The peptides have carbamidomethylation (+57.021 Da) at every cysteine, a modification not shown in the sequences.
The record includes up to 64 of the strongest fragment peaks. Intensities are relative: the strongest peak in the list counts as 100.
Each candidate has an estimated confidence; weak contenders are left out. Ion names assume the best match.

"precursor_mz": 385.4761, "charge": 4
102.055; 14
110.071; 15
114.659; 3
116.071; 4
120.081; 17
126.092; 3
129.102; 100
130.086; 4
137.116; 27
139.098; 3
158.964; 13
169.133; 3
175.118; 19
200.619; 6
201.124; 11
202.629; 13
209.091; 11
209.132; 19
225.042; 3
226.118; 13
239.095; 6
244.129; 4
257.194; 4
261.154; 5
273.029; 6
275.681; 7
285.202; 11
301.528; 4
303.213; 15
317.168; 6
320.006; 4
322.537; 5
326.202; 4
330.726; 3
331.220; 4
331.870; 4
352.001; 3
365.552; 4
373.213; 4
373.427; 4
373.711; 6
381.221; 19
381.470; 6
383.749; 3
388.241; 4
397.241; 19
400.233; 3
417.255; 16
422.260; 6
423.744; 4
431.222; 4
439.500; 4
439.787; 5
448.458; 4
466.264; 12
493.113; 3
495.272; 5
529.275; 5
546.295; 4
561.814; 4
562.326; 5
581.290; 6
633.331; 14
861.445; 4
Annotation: 175.118 [y1], 303.213 [y2], 417.255 [y3], 209.132 [y3++], 546.295 [y4], 633.331 [y5], 317.168 [y5++], 373.711 [y6++], 861.445 [y7], 431.222 [y7++], 495.272 [y8++], 373.213 [y9+++], 285.202 [b2], 422.260 [b3], 275.681 [b4++], 397.241 [b6++], 331.870 [b8+++], 561.814 [b9++], 400.233 [y3-NH3], 200.619 [y3-NH3++], 529.275 [y4-NH3], 202.629 [b3-H2O++], 330.726 [b5-H2O++], 331.220 [b5-NH3++], 388.241 [b6-H2O++], 381.221 [p-NH3++++], 201.124 [IS internal], 244.129 [KD internal], 257.194 [KK internal], 102.055 [imm. E], 110.071 [imm. H], 381.470 [p-NH3++++ iso1]
Top candidate: RKHKKDISENKR (prob. 99%)
Chemical formula: C64H115N25O19
Mass error: -3.1 ppm
Matched intensity: 49%
Cleavages seen: 10 of 11

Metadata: The sample was taken from Homo sapiens. Conditions of this sample: material: cell lysate; method: SILAC, Q Exactive; silac pair: MCF-10A vs MCF-7. The protease here was trypsin. The peptide ions were fragmented by HCD.